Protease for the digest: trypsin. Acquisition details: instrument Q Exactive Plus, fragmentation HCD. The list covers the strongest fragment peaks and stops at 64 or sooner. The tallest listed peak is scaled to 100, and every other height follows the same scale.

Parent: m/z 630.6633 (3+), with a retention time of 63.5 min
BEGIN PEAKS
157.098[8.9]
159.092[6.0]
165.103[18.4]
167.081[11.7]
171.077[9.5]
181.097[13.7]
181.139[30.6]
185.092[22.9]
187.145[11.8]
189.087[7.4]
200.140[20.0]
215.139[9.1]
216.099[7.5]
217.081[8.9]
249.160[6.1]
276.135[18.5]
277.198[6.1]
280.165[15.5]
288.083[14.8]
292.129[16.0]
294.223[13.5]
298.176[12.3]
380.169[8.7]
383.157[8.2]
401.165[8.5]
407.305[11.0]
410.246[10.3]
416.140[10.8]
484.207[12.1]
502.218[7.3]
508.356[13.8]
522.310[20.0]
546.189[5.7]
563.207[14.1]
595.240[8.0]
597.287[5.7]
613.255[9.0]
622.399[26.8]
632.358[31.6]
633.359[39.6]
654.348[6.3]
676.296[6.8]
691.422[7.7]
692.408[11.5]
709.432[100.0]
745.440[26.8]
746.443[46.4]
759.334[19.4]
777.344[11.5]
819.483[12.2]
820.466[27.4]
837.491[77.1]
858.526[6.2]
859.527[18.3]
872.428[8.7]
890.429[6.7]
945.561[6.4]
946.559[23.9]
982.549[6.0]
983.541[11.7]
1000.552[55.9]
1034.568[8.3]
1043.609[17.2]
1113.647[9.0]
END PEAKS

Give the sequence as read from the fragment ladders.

A neutral mass of 1888.968 Da follows from the precursor at m/z 630.6633 with charge 3+.

y series from the C-terminal end, starting value H2O + H+ (19.018):
y1 181.139: +162.121 = R(+6.02)
y2 294.223: +113.084 = L/I
y3 407.305: +113.082 = L/I
y4 508.356: +101.051 = T
y5 622.399: +114.043 = N
y6 709.432: +87.033 = S
y7 837.491: +128.059 = Q
y8 1000.552: +163.061 = Y
y9 1113.647: +113.095 = L/I
What is left from the last y ion to MH+: 776.33 = an unresolved gap

Series: b; read from: N-terminus; start: a proton (1.007):
b2 276.135: +275.128 = maybe F + Q, or K + M(+15.99); order not shown
b ion 563.207: +287.072 = an unresolved gap
b ion 676.296: +113.089 = L/I
b ion 777.344: +101.048 = T
b ion 890.429: +113.085 = L/I

These singly charged ions give only part of the sequence: <gap 275.128><gap 287.072>LTLYQSNTLLR(+6). Mass does not tell L from I, so L stands for either.

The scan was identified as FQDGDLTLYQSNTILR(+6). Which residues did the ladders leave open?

FQ weighs 275.127, for the gap of 275.128.
DGD weighs 287.075, for the gap of 287.072.
Peptide mass: 1888.963 Da (calculated).

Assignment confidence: 0.99
Interpreted peaks: 709.43 = y6, 837.49 = y7, 1000.55 = y8, 181.14 = y1, 820.47 = y7-NH3, 622.40 = y5, 759.33 = b7-H2O, 276.14 = b2, 292.13 = internal YQ, 288.08 = internal DGD, 563.21 = b5, 508.36 = y4, 294.22 = y2, 819.48 = y7-H2O, 187.15 = internal LT-CO, 777.34 = b7, 692.41 = y6-NH3, 407.31 = y3, 416.14 = internal QDGD, 410.25 = y7-H2O^2, 215.14 = internal LT, 1113.65 = y9, 401.17 = internal DGDL, 691.42 = y6-H2O, 216.10 = internal QS, 676.30 = b6, 890.43 = b8, 277.20 = y2-NH3, 982.55 = y8-H2O, 546.19 = b5-NH3